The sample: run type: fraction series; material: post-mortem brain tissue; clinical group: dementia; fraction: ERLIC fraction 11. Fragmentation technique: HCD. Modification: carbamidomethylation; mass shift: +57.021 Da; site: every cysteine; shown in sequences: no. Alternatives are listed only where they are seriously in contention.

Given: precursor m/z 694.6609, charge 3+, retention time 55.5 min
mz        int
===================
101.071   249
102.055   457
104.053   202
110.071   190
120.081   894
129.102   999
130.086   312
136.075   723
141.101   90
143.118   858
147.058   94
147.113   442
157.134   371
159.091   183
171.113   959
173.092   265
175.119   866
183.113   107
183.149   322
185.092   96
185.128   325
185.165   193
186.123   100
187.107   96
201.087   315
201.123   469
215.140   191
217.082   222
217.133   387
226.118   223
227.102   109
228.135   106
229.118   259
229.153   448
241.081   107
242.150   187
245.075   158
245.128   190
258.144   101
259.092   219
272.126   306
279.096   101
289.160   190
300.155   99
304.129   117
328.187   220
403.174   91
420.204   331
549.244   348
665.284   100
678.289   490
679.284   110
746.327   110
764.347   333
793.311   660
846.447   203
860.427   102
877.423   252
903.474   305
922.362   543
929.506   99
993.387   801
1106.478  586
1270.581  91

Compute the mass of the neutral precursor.
With 1.00728 as the proton mass, (m/z − 1.00728) × 3 = 2080.961 Da.

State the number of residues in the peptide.
18 residues in total.

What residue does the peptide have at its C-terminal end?
The residue is arginine (R).

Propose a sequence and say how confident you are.
VALSDYDLVLAEDEEMNR [99%]

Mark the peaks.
[(102.055, "immonium E"), (104.053, "immonium M"), (136.075, "immonium Y"), (143.118, "a2"), (157.134, "int(AL-CO)"), (171.113, "b2"), (173.092, "int(AE-CO)"), (175.119, "y1"), (183.113, "int(LS-H2O)"), (185.128, "int(AL)"), (201.087, "int(AE)"), (201.123, "int(LS)"), (217.082, "int(ED-CO)"), (229.118, "int(DL)"), (241.081, "int(EE-H2O)"), (245.075, "int(ED)"), (259.092, "int(EE)"), (279.096, "int(DY)"), (289.160, "y2"), (328.187, "int(DLV)"), (403.174, "y3-NH3"), (420.204, "y3"), (549.244, "y4"), (678.289, "y5"), (746.327, "b7-H2O"), (764.347, "b7"), (793.311, "y6"), (877.423, "b8"), (922.362, "y7"), (993.387, "y8"), (1106.478, "y9")]

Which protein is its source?
Guanine nucleotide-binding protein G(i) subunit alpha-3 (GNAI3, P08754), residues 225 to 242; it is shared, with other genes numbering 1.

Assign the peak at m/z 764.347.
m/z 764.347 is identified as b7, representing the first 7 residues (VALSDYD), charge 1+.

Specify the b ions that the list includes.
b2, b7 and b8.